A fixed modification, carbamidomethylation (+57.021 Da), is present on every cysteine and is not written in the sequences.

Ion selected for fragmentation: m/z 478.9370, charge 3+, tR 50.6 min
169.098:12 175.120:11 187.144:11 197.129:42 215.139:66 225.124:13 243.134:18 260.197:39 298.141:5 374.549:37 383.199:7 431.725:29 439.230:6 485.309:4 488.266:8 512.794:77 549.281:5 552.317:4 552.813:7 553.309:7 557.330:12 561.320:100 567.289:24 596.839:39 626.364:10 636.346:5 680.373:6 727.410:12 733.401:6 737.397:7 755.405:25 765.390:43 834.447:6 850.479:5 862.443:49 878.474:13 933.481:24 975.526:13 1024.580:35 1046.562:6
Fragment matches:
260.197 y2+ +IK
557.330 y5+ +PAE
1024.580 y9+
512.794 y9++
561.320 y10++ +P
374.549 y10+++
596.839 y11++ +A
243.134 b2+ +EL
878.474 b8+
975.526 b9+ +P
488.266 b9++
1046.562 b10+ +A
552.317 y10-H2O++
225.124 b2-H2O+
215.139 a2+
850.479 a8+
169.098 internal-AP
197.129 internal-VP
298.141 internal-PAE
636.346 internal-PDRVPA
Candidates, best first:
#1 ELAPPDRVPAEIK (prob. 0.99)
Modified residues: none; Monoisotopic mass: 1433.7878 Da; Precursor mass error: +0.9 ppm; Cleavages seen: 7 of 12; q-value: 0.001; From protein: Cytochrome f (petA, P23577); Location: 113-125; Neutral mass: 1433.789 Da

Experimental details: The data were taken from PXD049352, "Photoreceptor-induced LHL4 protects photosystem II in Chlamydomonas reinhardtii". Source organism: Chlamydomonas reinhardtii. The protein sample was treated with trypsin for digestion. Tandem mass spectra were obtained on Orbitrap Exploris 480.